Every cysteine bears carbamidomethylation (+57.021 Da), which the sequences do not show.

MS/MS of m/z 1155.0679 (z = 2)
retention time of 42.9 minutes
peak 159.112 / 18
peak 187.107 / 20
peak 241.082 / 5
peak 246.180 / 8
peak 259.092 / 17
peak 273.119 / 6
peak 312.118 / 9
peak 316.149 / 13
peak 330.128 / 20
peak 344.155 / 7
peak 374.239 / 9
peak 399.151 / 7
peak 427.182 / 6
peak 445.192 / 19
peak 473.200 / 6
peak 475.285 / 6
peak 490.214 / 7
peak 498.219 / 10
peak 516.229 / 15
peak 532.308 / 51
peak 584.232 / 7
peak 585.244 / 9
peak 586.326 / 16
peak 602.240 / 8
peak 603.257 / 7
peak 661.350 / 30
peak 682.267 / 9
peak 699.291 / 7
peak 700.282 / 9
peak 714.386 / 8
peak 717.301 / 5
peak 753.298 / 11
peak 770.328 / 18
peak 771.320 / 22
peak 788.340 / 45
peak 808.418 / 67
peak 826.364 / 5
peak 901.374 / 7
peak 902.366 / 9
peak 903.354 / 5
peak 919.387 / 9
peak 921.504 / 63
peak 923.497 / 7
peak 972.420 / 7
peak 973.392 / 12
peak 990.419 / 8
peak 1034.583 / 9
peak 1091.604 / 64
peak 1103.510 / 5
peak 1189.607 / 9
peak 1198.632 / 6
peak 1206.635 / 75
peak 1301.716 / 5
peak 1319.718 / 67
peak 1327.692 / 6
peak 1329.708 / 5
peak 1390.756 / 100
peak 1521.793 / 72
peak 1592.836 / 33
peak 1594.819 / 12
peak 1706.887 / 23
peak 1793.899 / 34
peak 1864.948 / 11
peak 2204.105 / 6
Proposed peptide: SVEEASNAMALDGIIFEGTQVK
Confidence in the match: firm
Mods: none | Elemental formula: C99H161N25O36S | Monoisotopic mass: 2308.1257 Da | Error: -1.9 ppm | Bond coverage: 19 of 21 | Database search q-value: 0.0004 | Measured neutral mass: 2308.121 Da | Order not fixed by the main ion series: S1-V2, V21-K22
Peaks accounted for: 159.112 = a2+ | 187.107 = b2+ | 241.082 = internal-EE-H2O | 246.180 = y2+ | 259.092 = internal-EE | 273.119 = internal-ASN | 312.118 = internal-EEA-H2O | 316.149 = b3+ | 330.128 = internal-EEA | 344.155 = internal-ASNA | 374.239 = y3+ | 427.182 = b4-H2O+ | 445.192 = b4+ | 475.285 = y4+ | 498.219 = b5-H2O+ | 516.229 = b5+ | 532.308 = y5+ | 585.244 = b6-H2O+ | 603.257 = b6+ | 661.350 = y6+ | 699.291 = b7-H2O+ | 700.282 = b7-NH3+ | 717.301 = b7+ | 770.328 = b8-H2O+ | 771.320 = b8-NH3+ | 788.340 = b8+ | 808.418 = y7+ | 901.374 = b9-H2O+ | 919.387 = b9+ | 921.504 = y8+ | 973.392 = b10-NH3+ | 990.419 = b10+ | 1034.583 = y9+ | 1091.604 = y10+ | 1103.510 = b11+ | 1189.607 = y11-NH3+ | 1206.635 = y11+ | 1301.716 = y12-H2O+ | 1319.718 = y12+ | 1390.756 = y13+ | 1521.793 = y14+ | 1592.836 = y15+ | 1706.887 = y16+ | 1793.899 = y17+ | 1864.948 = y18+ | 2204.105 = y21-H2O+

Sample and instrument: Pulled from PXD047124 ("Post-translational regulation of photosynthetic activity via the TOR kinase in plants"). The sample comes from Nicotiana benthamiana. Experimental condition: material: leaf; treatment: AZD-8055 (TOR inhibitor); dose: 10 µM. The protein sample was treated with trypsin for digestion. Mass spectrometer: Q Exactive. Fragmentation method: HCD.